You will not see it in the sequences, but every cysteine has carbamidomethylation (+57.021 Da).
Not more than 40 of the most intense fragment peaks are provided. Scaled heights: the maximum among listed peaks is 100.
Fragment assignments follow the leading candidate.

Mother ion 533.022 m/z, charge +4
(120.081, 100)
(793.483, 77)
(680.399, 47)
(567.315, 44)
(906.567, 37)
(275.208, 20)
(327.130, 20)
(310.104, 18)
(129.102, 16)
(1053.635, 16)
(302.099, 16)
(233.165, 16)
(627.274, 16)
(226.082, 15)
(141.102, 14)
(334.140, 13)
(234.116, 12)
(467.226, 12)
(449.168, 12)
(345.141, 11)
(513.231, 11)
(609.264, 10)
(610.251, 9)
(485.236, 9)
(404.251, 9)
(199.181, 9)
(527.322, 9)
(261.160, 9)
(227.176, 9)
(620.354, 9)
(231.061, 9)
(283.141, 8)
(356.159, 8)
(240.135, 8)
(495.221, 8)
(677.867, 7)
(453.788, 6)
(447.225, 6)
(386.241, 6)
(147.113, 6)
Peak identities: nothing assigned
Rank 1: no peptide assigned
Measured neutral mass: 2128.059 Da

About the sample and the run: Organism of origin: Borreliella burgdorferi. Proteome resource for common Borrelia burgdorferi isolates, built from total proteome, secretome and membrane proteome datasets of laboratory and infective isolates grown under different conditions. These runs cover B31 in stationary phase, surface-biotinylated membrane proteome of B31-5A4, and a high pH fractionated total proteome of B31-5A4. Experimental condition: run type: fraction series; strain: B31-5A4; extract: total proteome, high pH reversed-phase fractionation; fraction: fraction 6.